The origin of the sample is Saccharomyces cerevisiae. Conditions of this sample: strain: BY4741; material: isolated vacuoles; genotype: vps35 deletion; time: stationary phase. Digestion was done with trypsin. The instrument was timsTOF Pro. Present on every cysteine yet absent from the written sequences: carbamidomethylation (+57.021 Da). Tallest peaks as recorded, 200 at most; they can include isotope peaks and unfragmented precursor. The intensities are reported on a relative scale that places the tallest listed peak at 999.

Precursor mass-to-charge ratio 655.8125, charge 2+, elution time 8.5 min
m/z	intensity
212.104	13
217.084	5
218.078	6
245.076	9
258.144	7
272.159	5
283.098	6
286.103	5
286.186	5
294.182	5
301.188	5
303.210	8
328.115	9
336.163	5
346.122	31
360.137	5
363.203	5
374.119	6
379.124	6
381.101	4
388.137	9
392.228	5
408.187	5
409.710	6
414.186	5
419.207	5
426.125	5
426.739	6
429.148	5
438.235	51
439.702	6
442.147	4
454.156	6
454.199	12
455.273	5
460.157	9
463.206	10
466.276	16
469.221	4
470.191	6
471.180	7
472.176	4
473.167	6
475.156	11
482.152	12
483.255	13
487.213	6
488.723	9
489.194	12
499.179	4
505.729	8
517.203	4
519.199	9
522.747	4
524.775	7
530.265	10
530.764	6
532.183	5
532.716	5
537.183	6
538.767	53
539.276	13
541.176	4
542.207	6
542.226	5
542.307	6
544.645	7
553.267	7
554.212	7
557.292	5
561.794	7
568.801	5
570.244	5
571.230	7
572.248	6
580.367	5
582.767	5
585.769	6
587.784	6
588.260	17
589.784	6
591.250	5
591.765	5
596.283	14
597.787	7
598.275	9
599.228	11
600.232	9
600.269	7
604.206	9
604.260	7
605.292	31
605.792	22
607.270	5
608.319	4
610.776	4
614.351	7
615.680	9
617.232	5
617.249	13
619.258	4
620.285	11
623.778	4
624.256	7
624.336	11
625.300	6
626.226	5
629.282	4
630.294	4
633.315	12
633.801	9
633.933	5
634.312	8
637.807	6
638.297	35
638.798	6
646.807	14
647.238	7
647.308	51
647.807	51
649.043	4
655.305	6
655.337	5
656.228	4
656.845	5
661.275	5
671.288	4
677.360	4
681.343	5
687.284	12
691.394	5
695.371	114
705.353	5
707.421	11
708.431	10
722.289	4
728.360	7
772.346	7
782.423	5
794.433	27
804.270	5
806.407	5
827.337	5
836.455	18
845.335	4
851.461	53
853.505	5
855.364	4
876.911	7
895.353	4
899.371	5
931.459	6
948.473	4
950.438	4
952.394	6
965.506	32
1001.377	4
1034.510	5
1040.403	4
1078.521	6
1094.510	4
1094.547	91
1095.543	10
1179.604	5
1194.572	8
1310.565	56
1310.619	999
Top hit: TDEEEQLYKR 0.99
Elemental formula: C55H87N15O22
Cleavages seen: 7 of 9
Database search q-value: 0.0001
Protein match: Nucleoporin NUP85 (NUP85, P46673)
Position in protein: 31-40
Taxon: Saccharomyces cerevisiae
Marked peaks: 217.08 b2 | 286.19 y2-NH3 | 303.21 y2 | 328.12 b3-H2O | 346.12 b3 | 466.28 y3 | 483.26 y7++ | 538.77 y8-H2O++ | 596.28 y9-H2O++ | 604.21 b5 | 605.29 y9++ | 605.79 y9++ iso1 | 646.81 prec-H2O++ | 647.31 prec-NH3++ | 647.81 prec-NH3++ iso1 | 707.42 y5 | 827.34 b7-H2O | 836.46 y6 | 948.47 y7-NH3 | 965.51 y7 | 1094.55 y8 | 1095.54 y8 iso1 | 1310.62 prec